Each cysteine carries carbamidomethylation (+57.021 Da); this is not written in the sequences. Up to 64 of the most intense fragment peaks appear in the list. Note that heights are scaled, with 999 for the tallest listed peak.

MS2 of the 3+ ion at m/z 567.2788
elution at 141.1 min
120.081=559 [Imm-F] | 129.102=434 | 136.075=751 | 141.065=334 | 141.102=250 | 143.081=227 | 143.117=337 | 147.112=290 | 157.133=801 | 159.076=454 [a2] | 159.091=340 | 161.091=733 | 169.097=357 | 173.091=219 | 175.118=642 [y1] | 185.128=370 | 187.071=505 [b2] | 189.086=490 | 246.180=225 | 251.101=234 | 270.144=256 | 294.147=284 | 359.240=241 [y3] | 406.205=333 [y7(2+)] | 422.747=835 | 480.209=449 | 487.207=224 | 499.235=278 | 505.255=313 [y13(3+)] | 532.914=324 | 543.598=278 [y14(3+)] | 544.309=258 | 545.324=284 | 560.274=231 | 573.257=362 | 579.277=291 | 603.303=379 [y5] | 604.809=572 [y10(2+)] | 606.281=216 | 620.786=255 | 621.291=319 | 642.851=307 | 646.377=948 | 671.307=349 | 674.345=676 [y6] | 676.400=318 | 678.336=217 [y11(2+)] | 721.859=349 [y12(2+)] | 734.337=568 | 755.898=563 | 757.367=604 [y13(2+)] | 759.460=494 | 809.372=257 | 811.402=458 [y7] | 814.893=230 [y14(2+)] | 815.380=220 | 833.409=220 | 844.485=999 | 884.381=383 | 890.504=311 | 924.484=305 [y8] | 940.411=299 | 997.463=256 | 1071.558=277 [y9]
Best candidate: ADASFHFIHAEDIAR [99%]
Elemental formula: C76H110N22O23
Calculated monoisotopic mass: 1698.8114 Da
Matched intensity: 29%
Order not fixed by the main ion series: E11-D12, I13-A14
Likely also present: TSPEHASVMITEAVVK, charge 3, m/z 566.96; its peaks: 147.112 y1, 189.086 b2, 246.180 y2, 545.324 y5, 646.377 y6, 759.460 y7, 809.372 b8, 890.504 y8, 940.411 b9

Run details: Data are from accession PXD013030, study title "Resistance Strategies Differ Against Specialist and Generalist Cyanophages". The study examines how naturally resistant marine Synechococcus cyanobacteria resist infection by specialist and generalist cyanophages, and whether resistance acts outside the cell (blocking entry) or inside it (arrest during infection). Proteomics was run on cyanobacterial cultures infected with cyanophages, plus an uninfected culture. Protein cleavage by trypsin. How were the spectra acquired? On Q Exactive, using HCD.